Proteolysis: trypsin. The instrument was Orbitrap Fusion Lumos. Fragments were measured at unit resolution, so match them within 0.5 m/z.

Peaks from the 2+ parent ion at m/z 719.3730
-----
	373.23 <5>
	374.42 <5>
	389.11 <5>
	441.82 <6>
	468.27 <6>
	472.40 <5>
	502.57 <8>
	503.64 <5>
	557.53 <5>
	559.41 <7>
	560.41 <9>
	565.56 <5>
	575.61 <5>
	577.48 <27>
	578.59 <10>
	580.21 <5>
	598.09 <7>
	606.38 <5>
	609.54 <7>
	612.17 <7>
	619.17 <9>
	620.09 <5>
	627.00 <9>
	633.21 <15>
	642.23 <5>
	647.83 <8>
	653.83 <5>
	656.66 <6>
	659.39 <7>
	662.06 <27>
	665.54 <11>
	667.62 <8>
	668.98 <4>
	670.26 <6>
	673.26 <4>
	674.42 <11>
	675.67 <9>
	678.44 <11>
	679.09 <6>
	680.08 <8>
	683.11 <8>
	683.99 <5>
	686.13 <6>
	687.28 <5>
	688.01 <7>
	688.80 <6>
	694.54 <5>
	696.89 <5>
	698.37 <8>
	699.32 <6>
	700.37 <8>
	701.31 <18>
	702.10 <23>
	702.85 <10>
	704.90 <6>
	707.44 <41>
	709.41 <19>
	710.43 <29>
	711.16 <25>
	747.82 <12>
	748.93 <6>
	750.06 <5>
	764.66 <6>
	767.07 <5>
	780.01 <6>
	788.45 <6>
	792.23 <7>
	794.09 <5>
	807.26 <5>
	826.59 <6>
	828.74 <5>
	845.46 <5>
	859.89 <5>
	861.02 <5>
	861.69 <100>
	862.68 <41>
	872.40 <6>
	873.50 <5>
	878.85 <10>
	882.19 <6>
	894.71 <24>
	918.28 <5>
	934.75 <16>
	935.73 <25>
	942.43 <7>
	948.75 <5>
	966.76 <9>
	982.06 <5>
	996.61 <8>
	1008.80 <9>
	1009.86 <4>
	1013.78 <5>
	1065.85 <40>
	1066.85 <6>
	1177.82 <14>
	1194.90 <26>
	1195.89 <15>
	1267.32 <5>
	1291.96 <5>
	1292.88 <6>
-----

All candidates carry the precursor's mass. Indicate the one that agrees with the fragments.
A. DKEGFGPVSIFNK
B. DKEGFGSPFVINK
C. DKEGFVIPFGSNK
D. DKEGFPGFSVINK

Chosen: D (DKEGFPGFSVINK). b and y ions that find a matching peak: 11 for A, 12 for B, 10 for C and 16 for D.

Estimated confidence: confident, 99%
Ion assignments: 861.69 -> y8, 707.44 -> y6, 862.68 -> y8 13C, 1065.85 -> y10, 710.43 -> parent-H2O²⁺, 662.06 -> y12²⁺, 577.48 -> b5, 1194.90 -> y11, 1195.89 -> y11 13C, 1177.82 -> b11, 674.42 -> b6, 878.85 -> b8, 578.59 -> b5 13C, 560.41 -> b5-NH3 or y5, 1008.80 -> y9, 559.41 -> b5-H2O, 1066.85 -> y10 13C, 764.66 -> y7, 1291.96 -> b12, 374.42 -> y3, 373.23 -> b3, 1009.86 -> y9 13C